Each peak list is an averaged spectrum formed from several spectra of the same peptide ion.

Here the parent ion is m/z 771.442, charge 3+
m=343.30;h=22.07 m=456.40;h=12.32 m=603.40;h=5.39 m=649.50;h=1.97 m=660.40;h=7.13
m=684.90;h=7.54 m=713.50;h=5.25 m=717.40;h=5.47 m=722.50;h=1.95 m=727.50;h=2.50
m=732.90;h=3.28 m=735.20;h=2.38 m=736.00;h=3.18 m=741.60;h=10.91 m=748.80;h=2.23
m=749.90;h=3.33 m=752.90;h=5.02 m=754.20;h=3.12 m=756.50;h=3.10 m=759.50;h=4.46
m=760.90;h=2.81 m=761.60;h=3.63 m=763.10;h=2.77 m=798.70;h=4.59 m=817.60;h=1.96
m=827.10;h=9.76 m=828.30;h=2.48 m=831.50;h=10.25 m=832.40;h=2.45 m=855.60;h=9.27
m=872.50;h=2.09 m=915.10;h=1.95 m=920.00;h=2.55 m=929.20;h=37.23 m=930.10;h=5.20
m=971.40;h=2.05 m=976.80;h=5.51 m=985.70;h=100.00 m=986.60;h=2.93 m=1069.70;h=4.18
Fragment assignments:
343.30	y3
456.40	y4
603.40	y5
660.40	y6
717.40	y7
831.50	y9
684.90	b12++
741.60	b13++
798.70	b15++
827.10	b16++
929.20	b18++
985.70	b19++
1069.70	b21++
756.50	y8-H2O
832.40	y9 13C
Best candidate: ILETFRPDVIIAIGGGGFIPAR
Confidence: 90%
Elemental formula: C108H174N28O28
Calculated mass: 2311.3052 Da
From protein: Hypoxanthine-guanine phosphoribosyltransferase (hpt1, O13917)
Organism: Schizosaccharomyces pombe

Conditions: Sample: Schizosaccharomyces pombe. Fragmentation = CID. Fragments were measured at unit resolution, so match them within 0.5 m/z.